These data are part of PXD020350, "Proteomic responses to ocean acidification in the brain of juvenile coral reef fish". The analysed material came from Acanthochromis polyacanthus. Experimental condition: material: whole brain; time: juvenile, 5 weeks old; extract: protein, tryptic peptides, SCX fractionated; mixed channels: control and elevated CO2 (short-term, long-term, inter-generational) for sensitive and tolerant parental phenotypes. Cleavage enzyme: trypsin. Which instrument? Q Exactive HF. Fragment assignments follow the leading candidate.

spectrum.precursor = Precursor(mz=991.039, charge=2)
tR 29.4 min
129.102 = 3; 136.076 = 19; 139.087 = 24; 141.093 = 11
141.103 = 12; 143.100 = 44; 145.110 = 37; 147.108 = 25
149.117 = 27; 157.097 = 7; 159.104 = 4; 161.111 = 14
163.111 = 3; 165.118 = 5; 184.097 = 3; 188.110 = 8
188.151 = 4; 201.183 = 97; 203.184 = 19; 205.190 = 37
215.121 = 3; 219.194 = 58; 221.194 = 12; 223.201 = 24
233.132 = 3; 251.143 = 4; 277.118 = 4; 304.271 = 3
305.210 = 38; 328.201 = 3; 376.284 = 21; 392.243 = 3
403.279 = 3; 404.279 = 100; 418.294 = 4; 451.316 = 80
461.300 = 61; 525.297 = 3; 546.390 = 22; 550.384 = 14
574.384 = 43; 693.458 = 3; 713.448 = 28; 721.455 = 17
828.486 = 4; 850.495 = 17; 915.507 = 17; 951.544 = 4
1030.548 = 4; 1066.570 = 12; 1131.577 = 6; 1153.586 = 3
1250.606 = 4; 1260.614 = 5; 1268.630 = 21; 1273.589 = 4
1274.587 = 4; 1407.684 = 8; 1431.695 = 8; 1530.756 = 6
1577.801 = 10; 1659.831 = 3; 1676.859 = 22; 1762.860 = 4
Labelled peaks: imm. Y = 136.076; int(FE) = 277.118; whole tag = 305.210; a1 = 376.284; b1 = 404.279; y1 = 451.316; b2 = 461.300; a3 = 546.390; y2 = 550.384; b3 = 574.384; a4 = 693.458; y3 = 713.448; b4 = 721.455; y4 = 828.486; b5 = 850.495; y5 = 915.507; b6 = 951.544; y6 = 1030.548; b7 = 1066.570; y7 = 1131.577; b8 = 1153.586; b9-H2O = 1250.606; y8 = 1260.614; b9 = 1268.630; y9 = 1407.684; b10 = 1431.695; b11 = 1530.756; y11 = 1577.801
Shortlist:
1. (+304.21)-VGIFETDSDYVK(+304.21) 99%
Explained intensity: 51% | Backbone bonds with an ion: 11 of 11 | Neutral mass: 1980.063 Da